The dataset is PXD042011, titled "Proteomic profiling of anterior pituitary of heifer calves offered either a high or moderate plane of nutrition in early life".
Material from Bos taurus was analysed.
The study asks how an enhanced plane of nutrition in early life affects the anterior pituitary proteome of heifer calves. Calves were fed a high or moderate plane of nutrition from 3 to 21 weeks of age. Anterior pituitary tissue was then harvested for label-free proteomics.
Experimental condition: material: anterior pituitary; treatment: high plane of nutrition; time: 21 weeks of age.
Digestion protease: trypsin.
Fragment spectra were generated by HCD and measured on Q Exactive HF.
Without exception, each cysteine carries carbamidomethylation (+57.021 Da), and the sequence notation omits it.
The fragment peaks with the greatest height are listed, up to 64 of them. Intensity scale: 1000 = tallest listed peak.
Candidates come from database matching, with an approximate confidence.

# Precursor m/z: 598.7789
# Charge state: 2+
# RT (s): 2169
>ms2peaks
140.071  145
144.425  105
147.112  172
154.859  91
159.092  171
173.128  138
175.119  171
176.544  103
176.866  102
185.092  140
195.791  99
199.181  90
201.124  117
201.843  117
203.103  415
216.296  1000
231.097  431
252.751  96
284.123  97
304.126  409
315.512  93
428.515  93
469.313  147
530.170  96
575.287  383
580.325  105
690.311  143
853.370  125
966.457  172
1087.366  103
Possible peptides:
1. TELYDPAMEK: high
Calculated monoisotopic mass: 1195.5431 Da
Precursor error: +0.1 ppm
Bond coverage: 5 of 9
From protein: GOLD domain-containing protein (LOC509184, F1MTJ7)
Position in protein: 56-65
Observed mass: 1195.543 Da
Residues whose order the peaks leave open: T1-E2, P6-E9
Peak identities: 147.112 y1, 203.103 a2, 231.097 b2, 284.123 internal DPA, 575.287 y5, 690.311 y6, 853.370 y7, 966.457 y8